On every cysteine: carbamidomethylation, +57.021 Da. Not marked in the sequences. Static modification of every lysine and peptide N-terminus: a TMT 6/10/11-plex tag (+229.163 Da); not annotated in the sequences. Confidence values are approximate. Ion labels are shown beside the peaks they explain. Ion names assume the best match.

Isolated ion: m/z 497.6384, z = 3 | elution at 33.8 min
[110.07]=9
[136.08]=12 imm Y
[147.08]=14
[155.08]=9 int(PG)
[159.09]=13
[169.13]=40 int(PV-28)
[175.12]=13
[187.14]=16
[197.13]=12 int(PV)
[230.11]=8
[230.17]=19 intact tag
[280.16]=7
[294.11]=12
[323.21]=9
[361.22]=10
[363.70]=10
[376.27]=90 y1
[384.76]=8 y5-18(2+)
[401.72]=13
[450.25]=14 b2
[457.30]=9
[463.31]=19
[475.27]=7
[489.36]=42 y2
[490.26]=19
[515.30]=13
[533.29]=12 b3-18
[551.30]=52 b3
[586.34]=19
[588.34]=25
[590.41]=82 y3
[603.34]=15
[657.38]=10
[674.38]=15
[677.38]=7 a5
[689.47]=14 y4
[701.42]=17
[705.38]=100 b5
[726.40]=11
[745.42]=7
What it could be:
1) GYTPGPVTIK: 99%
Formula: C64[13C]8H117N13[15N]2O18
Calculated mass: 1489.8910 Da
Mass error: +1.6 ppm
Intensity explained: 62%
Taxon: Oceanidesulfovibrio marinus
Precursor neutral mass: 1489.893 Da
Residues the ladder does not order: G1-Y2, P4-G5
Probable co-eluting peptide: GVEAASAALESVR/3 at m/z 496.95, with 175.12 y1 | 361.22 y3 | 490.26 y4 | 515.30 b3 | 586.34 b4 | 603.34 y5 | 657.38 b5 | 674.38 y6 | 745.42 y7

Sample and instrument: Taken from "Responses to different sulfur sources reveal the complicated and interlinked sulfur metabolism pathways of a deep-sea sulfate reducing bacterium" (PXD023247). Sample from Oceanidesulfovibrio marinus. Digest: trypsin. Peptides were fragmented with HCD and the spectra were recorded on Q Exactive Plus.